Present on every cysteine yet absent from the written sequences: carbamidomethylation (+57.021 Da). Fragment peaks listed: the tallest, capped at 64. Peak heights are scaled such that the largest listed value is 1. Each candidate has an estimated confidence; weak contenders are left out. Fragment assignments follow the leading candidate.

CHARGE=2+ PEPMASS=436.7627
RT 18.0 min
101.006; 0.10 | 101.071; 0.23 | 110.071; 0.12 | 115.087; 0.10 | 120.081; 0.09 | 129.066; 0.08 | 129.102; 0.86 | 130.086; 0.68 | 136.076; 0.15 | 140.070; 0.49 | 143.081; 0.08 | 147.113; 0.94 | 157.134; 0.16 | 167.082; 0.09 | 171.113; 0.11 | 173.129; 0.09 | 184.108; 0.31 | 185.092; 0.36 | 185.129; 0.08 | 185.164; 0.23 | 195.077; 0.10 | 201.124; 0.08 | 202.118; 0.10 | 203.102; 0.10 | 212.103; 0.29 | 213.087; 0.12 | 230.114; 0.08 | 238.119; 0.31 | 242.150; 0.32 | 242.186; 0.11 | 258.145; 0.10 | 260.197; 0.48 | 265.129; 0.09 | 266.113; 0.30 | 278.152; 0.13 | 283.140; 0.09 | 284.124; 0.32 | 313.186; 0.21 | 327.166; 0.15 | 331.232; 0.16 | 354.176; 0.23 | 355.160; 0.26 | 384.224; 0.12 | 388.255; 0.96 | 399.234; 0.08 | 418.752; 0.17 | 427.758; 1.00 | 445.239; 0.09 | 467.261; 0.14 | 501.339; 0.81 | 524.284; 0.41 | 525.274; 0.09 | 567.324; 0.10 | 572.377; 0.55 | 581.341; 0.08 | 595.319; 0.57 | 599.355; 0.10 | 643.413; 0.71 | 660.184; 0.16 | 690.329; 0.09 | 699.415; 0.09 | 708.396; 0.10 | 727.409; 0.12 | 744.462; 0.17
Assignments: y1 at 147.113, y2 at 260.197, y3 at 331.232, y4 at 388.255, y5 at 501.339, y6 at 572.377, y7 at 643.413, y8 at 744.462, b2 at 230.114, y1-18 at 129.102, y1-17 at 130.086, y2-18 at 242.186, b2-18 at 212.103, b2-17 at 213.087, b3-18 at 283.140, b3-17 at 284.124, b4-18 at 354.176, b4-17 at 355.160, b5-18 at 467.261, b6-18 at 524.284, b7-18 at 595.319, a1 at 101.071, a2 at 202.118, precursor-18^2 at 427.758, internal AA-28 at 115.087, internal GA at 129.066, internal AA at 143.081, internal AL-28 at 157.134, internal LG at 171.113, internal AL at 185.129, internal ALG at 242.150, internal AALG at 313.186
Candidate: QTAALGALK [99%]
PTMs: none
Molecular formula: C38H69N11O12
Calculated monoisotopic mass: 871.5127 Da
Mass error: -2.1 ppm
From protein: C-type lectin domain family 4 member G (CLEC4G, Q6UXB4)
Position in protein: 77-85
Measured neutral mass: 871.511 Da
Residues whose order the peaks leave open: none

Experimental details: Sampled organism(s): Homo sapiens. Conditions of this sample: method: Q Exactive, LC-MS/MS. The proteins were cleaved with trypsin. The data were collected using HCD fragmentation.